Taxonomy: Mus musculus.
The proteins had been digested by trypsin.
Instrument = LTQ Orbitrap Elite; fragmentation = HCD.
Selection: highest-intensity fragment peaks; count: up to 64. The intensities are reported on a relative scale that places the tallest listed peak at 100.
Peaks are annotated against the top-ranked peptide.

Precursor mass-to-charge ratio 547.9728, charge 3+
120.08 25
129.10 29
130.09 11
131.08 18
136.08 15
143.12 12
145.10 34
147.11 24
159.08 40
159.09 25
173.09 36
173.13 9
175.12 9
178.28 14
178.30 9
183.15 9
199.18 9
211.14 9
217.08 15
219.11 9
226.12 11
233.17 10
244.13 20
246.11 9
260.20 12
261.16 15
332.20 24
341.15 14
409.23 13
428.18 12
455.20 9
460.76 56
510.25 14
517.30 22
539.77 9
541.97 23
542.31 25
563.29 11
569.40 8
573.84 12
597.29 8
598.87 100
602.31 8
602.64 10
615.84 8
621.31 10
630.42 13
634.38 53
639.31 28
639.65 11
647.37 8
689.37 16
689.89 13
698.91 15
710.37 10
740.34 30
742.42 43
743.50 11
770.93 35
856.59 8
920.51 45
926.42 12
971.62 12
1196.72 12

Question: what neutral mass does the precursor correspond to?
Evaluating 3 × (m/z − 1.00728) gives 1640.897 Da.

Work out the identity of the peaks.
* 147.11 = y1
* 260.20 = y2
* 630.42 = y5
* 743.50 = y6
* 856.59 = y7
* 971.62 = y8
* 1196.72 = y10
* 598.87 = y10++
* 634.38 = y11++
* 698.91 = y12++
* 742.42 = y13++
* 770.93 = y14++
* 159.08 = b2
* 246.11 = b3
* 129.10 = y1-H2O
* 130.09 = y1-NH3
* 428.18 = b5-H2O
* 131.08 = a2
* 541.97 = prec-H2O+++
* 217.08 = SE internal
* 226.12 = PQ internal
* 341.15 = PQD internal
* 542.31 = prec-H2O+++ iso1

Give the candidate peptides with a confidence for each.
TGSEAPQDLLEKLIK
Reliability: 99%

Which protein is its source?
Thimet oligopeptidase (Thop1, Q8C1A5), residues 527 to 541.